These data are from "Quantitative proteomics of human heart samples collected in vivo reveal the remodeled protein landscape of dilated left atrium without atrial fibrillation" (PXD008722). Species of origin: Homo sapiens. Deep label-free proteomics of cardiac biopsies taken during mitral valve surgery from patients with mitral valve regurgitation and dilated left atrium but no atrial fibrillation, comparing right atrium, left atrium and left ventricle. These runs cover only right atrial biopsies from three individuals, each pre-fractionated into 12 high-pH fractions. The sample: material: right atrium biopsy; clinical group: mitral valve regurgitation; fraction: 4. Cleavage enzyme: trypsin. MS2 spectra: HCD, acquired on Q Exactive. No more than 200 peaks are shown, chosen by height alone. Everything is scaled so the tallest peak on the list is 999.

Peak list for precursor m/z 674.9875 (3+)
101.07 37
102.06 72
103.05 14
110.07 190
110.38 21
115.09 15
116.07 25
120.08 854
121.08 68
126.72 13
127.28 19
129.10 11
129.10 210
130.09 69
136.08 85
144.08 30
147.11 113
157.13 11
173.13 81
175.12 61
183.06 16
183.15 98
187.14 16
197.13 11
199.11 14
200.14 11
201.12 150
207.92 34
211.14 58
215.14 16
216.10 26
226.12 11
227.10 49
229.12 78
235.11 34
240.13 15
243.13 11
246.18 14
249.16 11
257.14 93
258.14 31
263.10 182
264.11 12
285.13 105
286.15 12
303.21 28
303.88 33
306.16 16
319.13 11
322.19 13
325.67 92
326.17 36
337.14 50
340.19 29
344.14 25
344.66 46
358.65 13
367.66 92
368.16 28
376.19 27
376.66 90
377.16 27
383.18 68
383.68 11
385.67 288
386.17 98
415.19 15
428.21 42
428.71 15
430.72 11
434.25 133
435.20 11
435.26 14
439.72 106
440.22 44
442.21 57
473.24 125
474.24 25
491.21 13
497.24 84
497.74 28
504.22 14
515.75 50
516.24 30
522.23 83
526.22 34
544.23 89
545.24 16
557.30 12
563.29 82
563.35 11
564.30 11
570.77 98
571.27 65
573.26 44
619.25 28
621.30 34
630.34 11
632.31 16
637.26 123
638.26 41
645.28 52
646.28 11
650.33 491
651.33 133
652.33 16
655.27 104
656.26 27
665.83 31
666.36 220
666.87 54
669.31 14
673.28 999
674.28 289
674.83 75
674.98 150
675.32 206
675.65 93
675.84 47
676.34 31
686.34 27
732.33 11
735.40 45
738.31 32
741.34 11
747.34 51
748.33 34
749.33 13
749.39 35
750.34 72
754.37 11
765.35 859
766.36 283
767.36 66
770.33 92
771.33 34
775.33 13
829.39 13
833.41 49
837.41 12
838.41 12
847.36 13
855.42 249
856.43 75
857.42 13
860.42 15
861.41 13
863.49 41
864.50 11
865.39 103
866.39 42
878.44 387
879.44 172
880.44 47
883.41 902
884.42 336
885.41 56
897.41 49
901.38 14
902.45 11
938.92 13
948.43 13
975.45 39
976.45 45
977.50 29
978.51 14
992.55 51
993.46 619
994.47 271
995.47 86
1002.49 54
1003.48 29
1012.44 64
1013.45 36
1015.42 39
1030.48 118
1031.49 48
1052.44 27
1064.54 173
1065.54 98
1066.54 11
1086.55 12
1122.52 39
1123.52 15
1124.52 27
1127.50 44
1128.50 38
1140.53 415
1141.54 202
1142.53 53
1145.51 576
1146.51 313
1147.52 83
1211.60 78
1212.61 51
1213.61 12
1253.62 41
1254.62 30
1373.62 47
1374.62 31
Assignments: 147.11 (y1), 303.21 (y2), 434.25 (y3), 563.29 (y4), 650.33 (y5), 325.67 (y5^2), 765.35 (y6), 383.18 (y6^2), 878.44 (y7), 439.72 (y7^2), 993.46 (y8), 497.24 (y8^2), 1140.53 (y9), 570.77 (y9^2), 1253.62 (y10), 286.15 (b2), 415.19 (b3), 544.23 (b4), 673.28 (b5), 337.14 (b5^2), 770.33 (b6), 385.67 (b6^2), 883.41 (b7), 442.21 (b7^2), 1030.48 (b8), 515.75 (b8^2), 1145.51 (b9), 573.26 (b9^2), 1373.62 (b11), 938.92 (b15^2), 129.10 (y1-H2O), 130.09 (y1-NH3), 747.34 (y6-H2O), 748.33 (y6-NH3), 860.42 (y7-H2O), 861.41 (y7-NH3), 430.72 (y7-H2O^2), 975.45 (y8-H2O), 1122.52 (y9-H2O), 526.22 (b4-H2O), 655.27 (b5-H2O), 376.66 (b6-H2O^2), 1127.50 (b9-H2O), 102.06 (a1), 516.24 (a4), 645.28 (a5), 855.42 (a7), 1002.49 (a8), 669.31 (precursor-NH3^3), 674.98 (precursor^3), 183.15 (internal PL-CO), 199.11 (internal EP-CO), 201.12 (internal DI-CO), 211.14 (internal PL), 227.10 (internal EP), 229.12 (internal DI), 235.11 (internal FD-CO), 263.10 (internal FD), 340.19 (internal EPL), 344.14 (internal DID), 376.19 (internal LFD), 473.24 (internal PLFD), 491.21 (internal FDID), 504.22 (internal SEMR), 120.08 (immonium F), 121.08 (immonium F+i), 264.11 (internal FD+i), 326.17 (y5^2+i), 377.16 (b6-H2O^2+i), 383.68 (y6^2+i), 386.17 (b6^2+i), 435.26 (y3+i), 440.22 (y7^2+i), 474.24 (internal PLFD+i), 497.74 (y8^2+i), 545.24 (b4+i), 564.30 (y4+i), 571.27 (y9^2+i), 646.28 (a5+i), 651.33 (y5+i), 652.33 (y5+2i), 674.28 (b5+i), 675.32 (precursor^3+i), 675.65 (precursor^3+2i), 766.36 (y6+i), 767.36 (y6+2i), 771.33 (b6+i), 856.43 (a7+i), 879.44 (y7+i), 880.44 (y7+2i), 884.42 (b7+i), 885.41 (b7+2i), 976.45 (y8-H2O+i), 994.47 (y8+i), 995.47 (y8+2i), 1003.48 (a8+i), 1031.49 (b8+i), 1123.52 (y9-H2O+i), 1128.50 (b9-H2O+i), 1141.54 (y9+i), 1142.53 (y9+2i), 1146.51 (b9+i), 1147.52 (b9+2i), 1254.62 (y10+i), 1374.62 (b11+i)
Leading candidate: EREEEPLFDIDSEMRK - confident
PTMs: none
Elemental formula: C85H135N23O32S
Share of listed intensity explained: 79%
Backbone bonds with an ion: 14 of 15
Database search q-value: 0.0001
Protein match: Titin (TTN, Q8WZ42)
Taxon: Homo sapiens
Measured neutral mass: 2021.941 Da
Residues whose order the peaks leave open: E1-R2